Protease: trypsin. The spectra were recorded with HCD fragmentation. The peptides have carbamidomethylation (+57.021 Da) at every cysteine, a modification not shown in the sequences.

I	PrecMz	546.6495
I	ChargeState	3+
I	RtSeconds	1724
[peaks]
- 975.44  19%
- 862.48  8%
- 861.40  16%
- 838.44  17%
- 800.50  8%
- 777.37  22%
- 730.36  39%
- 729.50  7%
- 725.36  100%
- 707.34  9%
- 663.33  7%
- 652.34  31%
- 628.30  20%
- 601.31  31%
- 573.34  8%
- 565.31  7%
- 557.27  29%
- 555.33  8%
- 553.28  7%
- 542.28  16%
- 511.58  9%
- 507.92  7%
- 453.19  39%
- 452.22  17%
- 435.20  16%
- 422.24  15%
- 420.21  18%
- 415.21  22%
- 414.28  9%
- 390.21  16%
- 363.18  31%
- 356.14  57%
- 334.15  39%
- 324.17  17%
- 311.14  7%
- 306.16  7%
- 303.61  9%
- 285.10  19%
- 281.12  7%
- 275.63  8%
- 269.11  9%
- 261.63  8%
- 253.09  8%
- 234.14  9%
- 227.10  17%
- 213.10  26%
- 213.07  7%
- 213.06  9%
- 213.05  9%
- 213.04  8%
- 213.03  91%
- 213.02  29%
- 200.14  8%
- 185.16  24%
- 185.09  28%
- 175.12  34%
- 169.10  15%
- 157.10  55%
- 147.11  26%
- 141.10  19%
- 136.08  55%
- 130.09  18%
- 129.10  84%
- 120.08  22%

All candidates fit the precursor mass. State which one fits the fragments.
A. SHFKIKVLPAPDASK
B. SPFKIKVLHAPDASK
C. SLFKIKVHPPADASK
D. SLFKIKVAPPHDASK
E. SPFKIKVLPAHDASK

It's E: SPFKIKVLPAHDASK. A count of matched b and y ions gives 3 for A, 9 for B, 3 for C, 4 for D and 11 for E.

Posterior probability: 99%
Peak assignments:
  120.08 immonium F
  129.10 y1-H2O
  130.09 y1-NH3
  147.11 y1
  157.10 a2
  185.09 b2
  234.14 y2
  306.16 internal PAH
  363.18 y7++
  420.21 y4
  555.33 b5-H2O
  557.27 y5
  573.34 b5
  628.30 y6
  707.34 y7-H2O
  725.36 y7
  800.50 b7
  838.44 y8